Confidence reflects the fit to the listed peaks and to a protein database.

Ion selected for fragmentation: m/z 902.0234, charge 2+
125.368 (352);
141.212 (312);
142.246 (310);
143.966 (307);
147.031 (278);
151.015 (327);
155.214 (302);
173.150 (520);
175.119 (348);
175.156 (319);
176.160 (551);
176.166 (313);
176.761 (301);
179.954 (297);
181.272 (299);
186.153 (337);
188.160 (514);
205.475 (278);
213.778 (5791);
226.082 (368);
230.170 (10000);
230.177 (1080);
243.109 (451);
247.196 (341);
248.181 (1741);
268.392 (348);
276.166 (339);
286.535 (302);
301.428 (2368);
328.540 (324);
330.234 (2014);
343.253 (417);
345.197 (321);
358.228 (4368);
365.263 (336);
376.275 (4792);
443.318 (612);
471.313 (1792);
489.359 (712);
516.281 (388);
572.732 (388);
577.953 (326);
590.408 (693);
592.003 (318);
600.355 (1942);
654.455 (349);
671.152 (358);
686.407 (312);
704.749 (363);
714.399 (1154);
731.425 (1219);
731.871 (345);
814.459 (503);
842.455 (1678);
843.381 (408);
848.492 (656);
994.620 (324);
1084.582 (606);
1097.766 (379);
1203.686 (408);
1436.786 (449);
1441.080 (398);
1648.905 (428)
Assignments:
230.170	cleaved tag
330.234	a1
358.228	b1
376.275	y1
443.318	a2
471.313	b2
489.359	y2
590.408	y3
600.355	b3
686.407	a4
714.399	b4
814.459	a5
842.455	b5
848.492	y5
1084.582	b7
1203.686	y8
Proposed sequence: [+229.1629]-QIQ[+0.9840]NQLEETLK[+229.1629] (firm)
Modified residues: a TMT 6/10/11-plex tag on the N-terminus, deamidation on Q3 and a TMT 6/10/11-plex tag on K11; Calculated monoisotopic mass: 1802.0191 Da; Precursor mass error: +7.3 ppm; Intensity explained: 54%; Bonds covered: 10 of 10; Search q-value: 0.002; Protein: BAR/IMD domain-containing adapter protein 2 (Baiap2, Q8BKX1); Position in protein: 85-95

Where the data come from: The sample was prepared from Mus musculus. Recorded for this sample: run type: fraction series; material: hippocampus; time: 12 months of age; extract: RIPA-insoluble fraction (8 M urea, 2% SDS); tmt mix: wild type and N40K transgenic; fraction: 33. Proteolytic enzyme: trypsin. The spectra come from Q Exactive HF, and fragmentation was by HCD.